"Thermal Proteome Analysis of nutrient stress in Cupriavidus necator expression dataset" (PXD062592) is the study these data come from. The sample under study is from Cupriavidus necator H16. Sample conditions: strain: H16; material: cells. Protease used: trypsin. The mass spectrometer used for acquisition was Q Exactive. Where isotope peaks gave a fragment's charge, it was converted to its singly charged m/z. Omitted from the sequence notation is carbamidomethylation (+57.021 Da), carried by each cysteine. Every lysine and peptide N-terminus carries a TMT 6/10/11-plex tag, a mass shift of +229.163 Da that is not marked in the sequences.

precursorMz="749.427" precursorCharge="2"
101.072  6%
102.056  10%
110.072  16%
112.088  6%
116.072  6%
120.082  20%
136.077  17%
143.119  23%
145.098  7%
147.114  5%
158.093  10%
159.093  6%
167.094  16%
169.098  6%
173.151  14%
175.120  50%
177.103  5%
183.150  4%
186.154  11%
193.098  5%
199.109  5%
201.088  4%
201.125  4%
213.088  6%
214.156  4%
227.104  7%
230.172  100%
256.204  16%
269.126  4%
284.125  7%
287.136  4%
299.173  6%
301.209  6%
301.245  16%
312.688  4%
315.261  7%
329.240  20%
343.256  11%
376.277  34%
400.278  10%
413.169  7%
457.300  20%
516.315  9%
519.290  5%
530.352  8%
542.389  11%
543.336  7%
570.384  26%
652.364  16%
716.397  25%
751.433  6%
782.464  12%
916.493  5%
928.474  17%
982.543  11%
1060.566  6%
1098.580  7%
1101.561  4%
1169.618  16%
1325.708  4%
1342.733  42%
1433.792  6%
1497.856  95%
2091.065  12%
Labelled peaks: 175.120 y1, 516.315 y4, 716.397 y6, 928.474 y8, 1098.580 y10, 1169.618 y11, 329.240 b1, 400.278 b2, 457.300 b3, 570.384 b4, 782.464 b6, 982.543 b8, 158.093 y1-NH3, 287.136 y2-NH3, 301.245 a1, 542.389 a4, 1497.856 precursor, 284.125 int PDA, 413.169 int PDAE, 102.056 immonium E, 112.088 immonium R-NH3, 230.172 whole tag
Suggested sequence: VAGIPDAELVER (confidence 0.99)
PTMs: only the fixed ones | Formula: C63[13C]4H113N16[15N]O21 | Theoretical neutral mass: 1496.8401 Da | Explained intensity: 54% | Bond coverage: 7 of 11 | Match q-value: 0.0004 | Species: Cupriavidus necator | Stretches of unproven order: P5-D6, A7-E8, L9-E11